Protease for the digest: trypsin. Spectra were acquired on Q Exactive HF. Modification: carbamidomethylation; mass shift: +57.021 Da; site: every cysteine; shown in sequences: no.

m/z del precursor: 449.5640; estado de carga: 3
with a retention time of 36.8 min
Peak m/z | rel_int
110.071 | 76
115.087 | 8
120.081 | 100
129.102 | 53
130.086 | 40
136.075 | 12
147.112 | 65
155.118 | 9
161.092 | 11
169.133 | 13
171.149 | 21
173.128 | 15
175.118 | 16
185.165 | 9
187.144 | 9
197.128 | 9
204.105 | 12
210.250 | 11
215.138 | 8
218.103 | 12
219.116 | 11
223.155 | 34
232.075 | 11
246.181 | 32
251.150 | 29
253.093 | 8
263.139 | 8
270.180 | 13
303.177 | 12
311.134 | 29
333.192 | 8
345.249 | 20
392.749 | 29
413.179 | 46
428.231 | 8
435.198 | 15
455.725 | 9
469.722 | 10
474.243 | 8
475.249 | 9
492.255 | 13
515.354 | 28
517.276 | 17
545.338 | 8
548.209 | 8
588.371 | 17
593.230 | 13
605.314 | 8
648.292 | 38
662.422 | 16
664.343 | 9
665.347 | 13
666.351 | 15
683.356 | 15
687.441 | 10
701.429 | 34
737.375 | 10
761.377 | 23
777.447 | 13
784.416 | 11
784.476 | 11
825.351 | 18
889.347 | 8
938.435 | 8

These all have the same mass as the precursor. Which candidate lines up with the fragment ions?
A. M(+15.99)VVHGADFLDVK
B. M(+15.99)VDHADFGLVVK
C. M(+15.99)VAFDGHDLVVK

Result: B, M(+15.99)VDHADFGLVVK.

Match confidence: 99%
Ions assigned: 120.081: imm. F, 110.071: imm. H, 147.112: y1, 129.102: y1-H2O, 130.086: y1-NH3, 246.181: y2, 515.354: y5, 345.249: y3, 825.351: b8-CH4SO, 662.422: y6, 435.198: b4-CH4SO, 173.128: y3(2+), 270.180: internal GLV, 777.447: y7, 219.116: a2, 889.347: b8, 428.231: precursor-CH4SO(3+), 938.435: b9-CH4SO